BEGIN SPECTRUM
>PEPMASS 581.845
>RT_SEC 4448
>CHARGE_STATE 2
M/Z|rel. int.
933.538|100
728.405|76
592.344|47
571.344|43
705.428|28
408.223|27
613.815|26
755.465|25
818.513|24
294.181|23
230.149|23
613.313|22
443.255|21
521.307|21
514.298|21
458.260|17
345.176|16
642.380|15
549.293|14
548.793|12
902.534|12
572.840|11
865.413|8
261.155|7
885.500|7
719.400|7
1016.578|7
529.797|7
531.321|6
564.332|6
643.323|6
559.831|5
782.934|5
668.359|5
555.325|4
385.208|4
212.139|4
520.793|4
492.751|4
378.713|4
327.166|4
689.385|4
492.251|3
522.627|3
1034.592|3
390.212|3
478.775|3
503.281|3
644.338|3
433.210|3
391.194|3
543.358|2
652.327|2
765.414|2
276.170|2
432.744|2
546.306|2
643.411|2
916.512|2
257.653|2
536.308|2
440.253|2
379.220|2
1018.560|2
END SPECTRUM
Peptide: TKDLIALFNK
Confidence: confident, 99%
Calculated mass: 1161.6758 Da
Intensity explained: 61%
Bond coverage: 9 of 9
Measured neutral mass: 1161.675 Da
Residues the ladder does not order: none
Peak assignments:
ion	m/z
y2	261.155
y3	408.223
y4	521.307
y5	592.344
y6	705.428
y7	818.513
y8	933.538
y9²⁺	531.321
b2	230.149
b3	345.176
b4	458.260
b5	571.344
b6	642.380
b7	755.465
b8	902.534
b9	1016.578
y3-H2O	390.212
y3-NH3	391.194
y8-NH3	916.512
b2-H2O	212.139
b3-H2O	327.166
b4-H2O	440.253
b8-NH3	885.500
b8-NH3²⁺	443.255
prec-H2O²⁺	572.840

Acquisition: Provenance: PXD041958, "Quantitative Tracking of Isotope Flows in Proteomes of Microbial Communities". The sample: organism: acid mine drainage microbial community; material: biofilm; time: time point 0; setting: laboratory bioreactor, 40 °C, aerobic. The protein sample was treated with trypsin for digestion. The measurements used LTQ Orbitrap Velos as the mass spectrometer and CID for fragmentation.